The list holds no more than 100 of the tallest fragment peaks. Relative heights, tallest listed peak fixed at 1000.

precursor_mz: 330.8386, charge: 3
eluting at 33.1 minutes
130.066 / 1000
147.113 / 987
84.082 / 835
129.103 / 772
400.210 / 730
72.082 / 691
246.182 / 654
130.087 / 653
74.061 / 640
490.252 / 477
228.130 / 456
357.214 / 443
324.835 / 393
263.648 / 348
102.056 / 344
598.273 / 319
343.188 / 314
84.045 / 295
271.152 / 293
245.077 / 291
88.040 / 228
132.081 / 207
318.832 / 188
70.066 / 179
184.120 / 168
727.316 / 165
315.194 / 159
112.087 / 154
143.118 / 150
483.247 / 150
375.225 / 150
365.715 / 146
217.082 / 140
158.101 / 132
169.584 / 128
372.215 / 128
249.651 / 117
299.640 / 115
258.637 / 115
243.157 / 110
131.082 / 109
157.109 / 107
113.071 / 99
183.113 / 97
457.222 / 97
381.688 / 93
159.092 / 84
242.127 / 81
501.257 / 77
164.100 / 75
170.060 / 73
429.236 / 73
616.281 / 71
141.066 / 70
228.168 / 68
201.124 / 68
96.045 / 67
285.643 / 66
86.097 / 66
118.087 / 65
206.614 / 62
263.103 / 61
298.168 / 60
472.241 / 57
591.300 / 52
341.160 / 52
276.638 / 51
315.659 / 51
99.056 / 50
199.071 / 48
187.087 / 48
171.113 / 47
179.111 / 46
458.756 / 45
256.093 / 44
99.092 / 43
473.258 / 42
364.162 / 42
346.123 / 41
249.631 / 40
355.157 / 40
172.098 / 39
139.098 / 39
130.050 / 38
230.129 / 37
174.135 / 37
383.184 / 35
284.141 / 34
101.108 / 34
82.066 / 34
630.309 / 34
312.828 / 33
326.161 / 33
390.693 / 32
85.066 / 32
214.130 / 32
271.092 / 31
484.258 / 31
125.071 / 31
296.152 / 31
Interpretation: RWGTDEVK - secure
Molecular formula: C43H67N13O14
Calculated mass: 989.4930 Da
Explained intensity: 64%
Bonds covered: 6 of 7
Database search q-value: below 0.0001
Assigned peaks:
y1	147.11
immonium K-NH3	84.08
y1-H2O	129.10
b3	400.21
immonium V	72.08
y2	246.18
y1-NH3	130.09
y1²⁺	74.06
y4	490.25
y3-H2O	357.21
precursor-H2O³⁺	324.84
immonium E	102.06
b5-H2O	598.27
b2	343.19
immonium E-H2O	84.05
int(DE)	245.08
immonium D	88.04
b6-H2O	727.32
a2	315.19
immonium R-NH3	112.09
b4-H2O	483.25
y3	375.23
int(TD)	217.08
a3	372.22
b5-H2O²⁺	299.64
immonium W	159.09
b4-H2O²⁺	242.13
b4	501.26
b5	616.28
y4-H2O	472.24
y5	591.30
y6-H2O²⁺	315.66
int(TD-H2O)	199.07
y3-H2O²⁺	179.11
b6-H2O²⁺	364.16
int(TDE)	346.12
b2²⁺	172.10
b3-NH3	383.18
immonium K	101.11
y6-H2O	630.31
b2-NH3	326.16
y5²⁺	296.15

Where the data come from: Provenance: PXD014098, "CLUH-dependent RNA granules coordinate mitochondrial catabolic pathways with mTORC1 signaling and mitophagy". The sample was prepared from Mus musculus. Experimental condition: material: primary hepatocytes; genotype: liver-specific Cluh knockout. Proteolysis was carried out with trypsin. Fragmentation was carried out by HCD, with Q Exactive as the instrument.